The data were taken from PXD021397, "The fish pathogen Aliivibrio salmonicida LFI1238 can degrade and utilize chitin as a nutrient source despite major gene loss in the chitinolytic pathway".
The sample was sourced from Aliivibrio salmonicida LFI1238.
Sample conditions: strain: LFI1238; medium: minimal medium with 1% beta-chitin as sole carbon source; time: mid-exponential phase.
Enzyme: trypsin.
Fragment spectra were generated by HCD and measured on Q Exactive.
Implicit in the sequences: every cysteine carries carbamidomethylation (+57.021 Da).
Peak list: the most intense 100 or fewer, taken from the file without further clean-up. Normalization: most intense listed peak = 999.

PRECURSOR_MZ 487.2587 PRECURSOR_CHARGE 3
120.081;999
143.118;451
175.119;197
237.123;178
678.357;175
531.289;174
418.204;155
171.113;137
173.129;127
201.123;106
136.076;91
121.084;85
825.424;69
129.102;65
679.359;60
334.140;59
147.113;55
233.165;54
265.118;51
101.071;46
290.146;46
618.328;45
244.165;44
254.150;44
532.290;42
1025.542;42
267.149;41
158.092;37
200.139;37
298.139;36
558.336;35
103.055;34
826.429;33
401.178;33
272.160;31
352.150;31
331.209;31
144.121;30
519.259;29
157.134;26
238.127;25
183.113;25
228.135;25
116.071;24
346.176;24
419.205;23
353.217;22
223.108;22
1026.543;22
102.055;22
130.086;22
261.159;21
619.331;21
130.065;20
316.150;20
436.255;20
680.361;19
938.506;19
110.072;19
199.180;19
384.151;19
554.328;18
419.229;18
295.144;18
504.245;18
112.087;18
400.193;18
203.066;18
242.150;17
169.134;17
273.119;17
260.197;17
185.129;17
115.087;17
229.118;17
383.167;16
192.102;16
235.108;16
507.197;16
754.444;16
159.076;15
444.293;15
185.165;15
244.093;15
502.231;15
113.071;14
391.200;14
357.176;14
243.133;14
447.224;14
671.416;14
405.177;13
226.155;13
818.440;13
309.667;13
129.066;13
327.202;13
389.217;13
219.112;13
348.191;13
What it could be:
1. AVTYSLFFLQDR, 0.99
PTMs: none
Formula: C69H102N16O19
Theoretical neutral mass: 1458.7507 Da
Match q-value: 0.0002
Protein: Large ribosomal subunit assembly factor BipA (bipA, B6EGQ8)
Measured neutral mass: 1458.754 Da
Order taken from the database: A1-V2
Marked peaks:
101.071  immonium Q
112.087  immonium R-NH3
120.081  immonium F
121.084  immonium F isotope
136.076  immonium Y
143.118  a2
144.121  a2 isotope
158.092  y1-NH3
171.113  b2
173.129  int. VT-CO
175.119  y1
183.113  int. VT-H2O
201.123  int. VT
233.165  int. LF-CO
237.123  int. TY-CO
238.127  int. TY-CO isotope
242.150  int. LQ
244.093  int. QD
244.165  a3
254.150  b3-H2O
261.159  int. LF
265.118  int. TY
267.149  int. FF-CO
272.160  b3
273.119  y2-NH3
290.146  y2
295.144  int. FF
334.140  int. TYS-H2O
348.191  int. SLF
352.150  int. TYS
357.176  int. LQD
389.217  int. FLQ
400.193  y3-H2O
401.178  y3-NH3
418.204  y3
419.205  y3 isotope
504.245  b5-H2O
531.289  y4
532.290  y4 isotope
678.357  y5
679.359  y5 isotope
680.361  y5 2nd isotope
825.424  y6
826.429  y6 isotope
938.506  y7
1025.542  y8
1026.543  y8 isotope